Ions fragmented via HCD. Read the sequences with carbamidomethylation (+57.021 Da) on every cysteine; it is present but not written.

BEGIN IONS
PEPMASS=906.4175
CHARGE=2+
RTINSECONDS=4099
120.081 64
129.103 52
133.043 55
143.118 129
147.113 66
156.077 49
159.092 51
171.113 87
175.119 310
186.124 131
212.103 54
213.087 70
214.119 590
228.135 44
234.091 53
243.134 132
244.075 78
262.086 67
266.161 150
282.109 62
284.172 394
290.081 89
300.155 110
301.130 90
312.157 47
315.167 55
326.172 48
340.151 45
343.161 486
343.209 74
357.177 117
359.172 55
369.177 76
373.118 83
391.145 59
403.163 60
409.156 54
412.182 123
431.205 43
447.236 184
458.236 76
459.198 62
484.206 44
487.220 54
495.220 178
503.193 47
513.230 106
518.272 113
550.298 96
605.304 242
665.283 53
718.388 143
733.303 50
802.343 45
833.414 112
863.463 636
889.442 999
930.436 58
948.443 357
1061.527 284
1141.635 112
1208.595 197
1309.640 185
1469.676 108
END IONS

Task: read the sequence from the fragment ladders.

Precursor (2+) at m/z 906.4175: neutral mass 1810.820 Da.

The y ladder begins at 19.018 (water plus a proton) and is read from the C-terminus:
y1 147.113: +128.095 = K
y2 284.172: +137.059 = H
y3 447.236: +163.064 = Y
y4 518.272: +71.036 = A
y5 605.304: +87.032 = S
y6 718.388: +113.084 = L/I
y7 833.414: +115.026 = D
y8 948.443: +115.029 = D
y9 1061.527: +113.084 = L/I
y10 1208.595: +147.068 = F
y11 1309.640: +101.045 = T
y12 1469.676: +160.036 = C(+57.02)
From the last y ion to the intact peptide (MH+): 342.15 = a stretch that the mass alone does not identify

b series, N-terminal residue first, counted from a proton (1.007):
b2 214.119: +213.112 = tentatively G + R, or N + V, order unknown
b3 343.161: +129.042 = E
b4 503.193: +160.032 = C(+57.02)

These singly charged ions give only part of the sequence: [213.112 Da]ECTFLDDLSAYHK. Read L as L or I.

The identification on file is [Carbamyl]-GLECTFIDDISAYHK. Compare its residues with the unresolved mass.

213.112 Da is [Carbamyl]-GL, whose residues add up to 213.111.
Total: 1810.820 Da calculated, 1810.820 Da from the precursor.

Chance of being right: 99%
Assignments: 214.119 (b(2)); 343.161 (b(3)); 284.172 (y(2)); 948.443 (y(8)); 1061.527 (y(9)); 605.304 (y(5)); 1208.595 (y(10)); 1309.640 (y(11)); 447.236 (y(3)); 266.161 (y(2)-H2O); 718.388 (y(6)); 243.134 (int LE); 186.124 (a(2)); 518.272 (y(4)); 833.414 (y(7)); 1469.676 (y(12)); 301.130 (int YH); 290.081 (int EC); 244.075 (int CT-H2O); 262.086 (int CT); 147.113 (y(1)); 120.081 (F immonium); 459.198 (int SAYH); 403.163 (int LEC); 391.145 (int CTF-H2O); 930.436 (y(8)-H2O); 133.043 (C(cam) immonium); 315.167 (a(3)); 409.156 (int CTF); 234.091 (int CT-CO); 129.103 (y(1)-H2O); 733.303 (b(6)-H2O); 503.193 (b(4))